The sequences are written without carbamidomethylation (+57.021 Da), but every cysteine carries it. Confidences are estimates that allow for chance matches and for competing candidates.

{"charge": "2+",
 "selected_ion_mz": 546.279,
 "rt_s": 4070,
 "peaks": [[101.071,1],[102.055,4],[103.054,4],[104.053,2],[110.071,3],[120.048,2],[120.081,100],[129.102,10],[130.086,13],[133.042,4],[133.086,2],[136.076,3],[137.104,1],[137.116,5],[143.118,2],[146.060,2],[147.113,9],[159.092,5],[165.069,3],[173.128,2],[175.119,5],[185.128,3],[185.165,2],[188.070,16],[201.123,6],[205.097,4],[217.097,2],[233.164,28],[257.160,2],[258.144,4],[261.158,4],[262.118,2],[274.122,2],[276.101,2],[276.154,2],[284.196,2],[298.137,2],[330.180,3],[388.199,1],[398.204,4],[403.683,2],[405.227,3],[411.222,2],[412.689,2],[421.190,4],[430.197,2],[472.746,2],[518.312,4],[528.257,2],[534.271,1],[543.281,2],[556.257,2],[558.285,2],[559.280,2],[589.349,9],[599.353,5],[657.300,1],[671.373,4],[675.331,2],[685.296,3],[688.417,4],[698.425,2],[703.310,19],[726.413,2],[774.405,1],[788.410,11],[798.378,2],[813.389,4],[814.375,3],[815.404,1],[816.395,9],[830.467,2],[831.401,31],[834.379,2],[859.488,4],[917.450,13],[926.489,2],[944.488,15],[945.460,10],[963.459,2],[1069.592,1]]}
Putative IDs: {"FLCIFLEK with a sodium ion in place of a proton (+21.982 Da) (unlocalised)": 0.90}
Source protein: DNA-dependent protein kinase catalytic subunit (PRKDC, P78527)
Position in protein: 88-95
Fragment matches: 120.08 imm F, 831.40 y6, 233.16 a2, 944.49 y7, 130.09 y1-NH3, 917.45 a7, 129.10 y1-H2O, 945.46 b7, 147.11 y1, 813.39 y6-H2O, 671.37 y5, 421.19 b3, 261.16 b2, 133.04 imm C(cam), 814.38 y6-NH3, 472.75 y7^2+, 274.12 internal-LC, 298.14 y2, 926.49 y7-H2O, 411.22 y3, 558.29 y4, 534.27 b4

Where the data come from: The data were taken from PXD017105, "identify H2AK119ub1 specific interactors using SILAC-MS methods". The sample analysed here came from Homo sapiens. Experimental condition: strain: HEK293T; material: nuclear extract pull-down; extract: mononucleosome pull-down, in-gel digest; bait: H2AK119ub1 mononucleosome and unmodified H2A mononucleosome mixed. Peptides were generated by digestion with trypsin. For these measurements the instrument was Q Exactive and fragmentation was done by HCD.